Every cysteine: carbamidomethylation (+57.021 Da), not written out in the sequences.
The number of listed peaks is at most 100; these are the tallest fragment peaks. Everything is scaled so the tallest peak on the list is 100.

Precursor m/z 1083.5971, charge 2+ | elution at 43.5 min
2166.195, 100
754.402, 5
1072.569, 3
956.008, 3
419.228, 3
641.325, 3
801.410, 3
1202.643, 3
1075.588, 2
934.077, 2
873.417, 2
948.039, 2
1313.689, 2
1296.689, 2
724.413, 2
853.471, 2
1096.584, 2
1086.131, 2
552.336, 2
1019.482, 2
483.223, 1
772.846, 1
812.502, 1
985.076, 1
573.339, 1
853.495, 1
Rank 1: EAAGAQLLVLECVPVELAKR (90%)
Modified residues: only the fixed ones; Chemical formula: C95H164N26O29S; Precursor error: -3.8 ppm; Cleavages seen: 5 of 19; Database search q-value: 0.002
Assigned peaks: {"812.502": "y7", "948.039": "y17++", "641.325": "b7", "754.402": "b8", "853.471": "b9", "1296.689": "y11-NH3", "2166.195": "parent"}

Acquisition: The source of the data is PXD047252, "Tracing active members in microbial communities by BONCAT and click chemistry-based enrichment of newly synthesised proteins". Species listed for the study: Saccharomyces cerevisiae and Escherichia coli str. K-12 substr. W3110. Sample details: extract: newly synthesised protein eluate (amino acid-blocked streptavidin beads). Proteins were proteolysed with trypsin. Run on Bruker Daltonics timsTOF series.